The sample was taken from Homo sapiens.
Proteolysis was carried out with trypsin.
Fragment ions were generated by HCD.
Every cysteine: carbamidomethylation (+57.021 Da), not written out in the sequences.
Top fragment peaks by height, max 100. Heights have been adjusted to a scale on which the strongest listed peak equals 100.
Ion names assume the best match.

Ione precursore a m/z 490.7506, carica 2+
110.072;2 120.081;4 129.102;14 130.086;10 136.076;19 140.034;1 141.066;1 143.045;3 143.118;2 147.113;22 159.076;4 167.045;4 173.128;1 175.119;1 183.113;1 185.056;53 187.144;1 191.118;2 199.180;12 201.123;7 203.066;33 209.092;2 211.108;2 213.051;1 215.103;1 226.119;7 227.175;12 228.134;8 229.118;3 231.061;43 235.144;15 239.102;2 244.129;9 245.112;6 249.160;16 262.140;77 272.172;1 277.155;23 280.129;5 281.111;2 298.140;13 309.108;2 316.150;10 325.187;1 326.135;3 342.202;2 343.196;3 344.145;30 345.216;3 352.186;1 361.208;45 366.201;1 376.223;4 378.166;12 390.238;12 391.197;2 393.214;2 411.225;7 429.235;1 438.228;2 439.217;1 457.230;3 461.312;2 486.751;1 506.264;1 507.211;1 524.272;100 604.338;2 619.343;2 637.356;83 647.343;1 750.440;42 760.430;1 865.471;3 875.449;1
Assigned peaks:
| m/z | ion |
|---|---|
| 147.11 | y1+ +K |
| 262.14 | y2+ +N(deam) |
| 361.21 | y3+ +V |
| 524.27 | y4+ +Y |
| 637.36 | y5+ +L |
| 750.44 | y6+ +L |
| 865.47 | y7+ +D |
| 231.06 | b2+ +DD |
| 344.15 | b3+ +L |
| 457.23 | b4+ +L |
| 129.10 | y1-H2O+ |
| 130.09 | y1-NH3+ |
| 244.13 | y2-H2O+ |
| 245.11 | y2-NH3+ |
| 343.20 | y3-H2O+ |
| 506.26 | y4-H2O+ |
| 213.05 | b2-H2O+ |
| 326.14 | b3-H2O+ |
| 439.22 | b4-H2O+ |
| 203.07 | a2+ |
| 316.15 | a3+ |
| 429.24 | a4+ |
| 199.18 | internal-LL-CO |
| 201.12 | internal-DL-CO |
| 215.10 | internal-VN(deam) |
| 227.18 | internal-LL |
| 229.12 | internal-DL |
| 249.16 | internal-LY-CO |
| 277.16 | internal-LY |
| 342.20 | internal-DLL |
| 376.22 | internal-LYV |
| 378.17 | internal-YVN(deam) |
| 390.24 | internal-LLY |
| 136.08 | imm(Y) |
Putative peptide: DDLLYVN(deam)K 0.99
Formula: C44H69N9O16; Theoretical neutral mass: 979.4862 Da; Error: +0.4 ppm; Cleavages seen: 7 of 7; Protein's organism: Homo sapiens; Observed mass: 979.487 Da; Order taken from the database: none